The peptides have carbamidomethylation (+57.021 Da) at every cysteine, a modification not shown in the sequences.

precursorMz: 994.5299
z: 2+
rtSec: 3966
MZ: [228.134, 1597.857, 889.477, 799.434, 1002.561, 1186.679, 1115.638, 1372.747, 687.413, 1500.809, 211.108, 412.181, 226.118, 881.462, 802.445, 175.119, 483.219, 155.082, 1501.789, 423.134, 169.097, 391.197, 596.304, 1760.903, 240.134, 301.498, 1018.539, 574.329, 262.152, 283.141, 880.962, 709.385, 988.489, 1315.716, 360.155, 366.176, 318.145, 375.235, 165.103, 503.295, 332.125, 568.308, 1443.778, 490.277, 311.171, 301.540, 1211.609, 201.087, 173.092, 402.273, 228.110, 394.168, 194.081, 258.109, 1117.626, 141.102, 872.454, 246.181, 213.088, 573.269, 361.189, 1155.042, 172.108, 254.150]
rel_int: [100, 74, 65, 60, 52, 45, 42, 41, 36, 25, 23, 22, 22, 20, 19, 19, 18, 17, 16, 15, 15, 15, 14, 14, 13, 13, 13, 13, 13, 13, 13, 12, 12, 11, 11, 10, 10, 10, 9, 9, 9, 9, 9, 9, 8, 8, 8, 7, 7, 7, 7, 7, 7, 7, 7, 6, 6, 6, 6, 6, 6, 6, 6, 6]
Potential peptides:
  VQYPGAGEALLSDLAQLSR 0.99
Modifications: none
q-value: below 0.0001
Species: Streptomyces peucetius
Precursor neutral mass: 1987.045 Da
Peak annotations: 228.134 = b2, 1597.857 = y16, 889.477 = y8, 799.434 = y16²⁺, 1002.561 = y9, 1186.679 = y11, 1115.638 = y10, 1372.747 = y13, 687.413 = y6, 1500.809 = y15, 211.108 = b2-NH3, 412.181 = int. PGAGE, 226.118 = int. PGA, 881.462 = y17²⁺ M+1, 802.445 = y7, 175.119 = y1, 483.219 = int. PGAGEA, 155.082 = int. PG, 391.197 = b3, 1760.903 = y17, 574.329 = y5, 262.152 = y2, 283.141 = int. PGAG, 880.962 = y17²⁺, 1315.716 = y12, 318.145 = int. YPG, 375.235 = y3, 503.295 = y4, 1443.778 = y14, 201.087 = int. EA, 173.092 = int. EA-CO, 258.109 = int. AGE, 872.454 = y8-NH3

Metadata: Taxon: Streptomyces peucetius subsp. caesius. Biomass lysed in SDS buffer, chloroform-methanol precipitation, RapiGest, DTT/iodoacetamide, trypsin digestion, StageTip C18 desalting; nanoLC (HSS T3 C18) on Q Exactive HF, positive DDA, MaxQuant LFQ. The proteins had been digested by trypsin. Mass spectrometer Q Exactive HF, fragmentation HCD.